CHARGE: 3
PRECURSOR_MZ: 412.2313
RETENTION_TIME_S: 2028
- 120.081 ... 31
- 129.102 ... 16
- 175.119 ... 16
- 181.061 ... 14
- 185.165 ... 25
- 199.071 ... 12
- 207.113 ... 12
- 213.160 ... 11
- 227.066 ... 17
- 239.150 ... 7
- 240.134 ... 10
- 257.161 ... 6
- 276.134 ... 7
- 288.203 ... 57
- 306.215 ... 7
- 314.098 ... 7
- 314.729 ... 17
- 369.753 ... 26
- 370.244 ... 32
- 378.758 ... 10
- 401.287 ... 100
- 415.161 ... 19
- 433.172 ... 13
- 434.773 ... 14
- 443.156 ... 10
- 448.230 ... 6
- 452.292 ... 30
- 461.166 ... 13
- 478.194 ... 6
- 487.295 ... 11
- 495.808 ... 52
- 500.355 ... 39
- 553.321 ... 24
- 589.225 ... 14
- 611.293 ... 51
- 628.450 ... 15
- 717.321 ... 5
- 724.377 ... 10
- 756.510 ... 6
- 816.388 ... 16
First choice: EDSFQKVILR, almost certain, 99%
Modified residues: none | Chemical formula: C55H91N15O17 | Theoretical neutral mass: 1233.6717 Da | Intensity explained: 72% | Measured neutral mass: 1233.672 Da | Order taken from the database: none
Labelled peaks: 120.081 [imm F]; 175.119 [y(1)]; 185.165 [internal VI-CO]; 213.160 [internal VI]; 227.066 [b(2)-H2O]; 257.161 [internal QK]; 276.134 [internal FQ]; 288.203 [y(2)]; 306.215 [y(5)-NH3++]; 314.098 [b(3)-H2O]; 314.729 [y(5)++]; 370.244 [y(6)-NH3++]; 378.758 [y(6)++]; 401.287 [y(3)]; 452.292 [y(7)++]; 461.166 [b(4)-H2O]; 478.194 [internal DSFQ]; 487.295 [y(8)-NH3++]; 495.808 [y(8)++]; 500.355 [y(4)]; 553.321 [y(9)++]; 589.225 [b(5)-H2O]; 628.450 [y(5)]; 717.321 [b(6)-H2O]; 756.510 [y(6)]; 816.388 [b(7)-H2O]

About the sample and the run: Recorded for this sample: run type: standard. For these spectra the fragmentation method was HCD. The peptides are synthetic standards.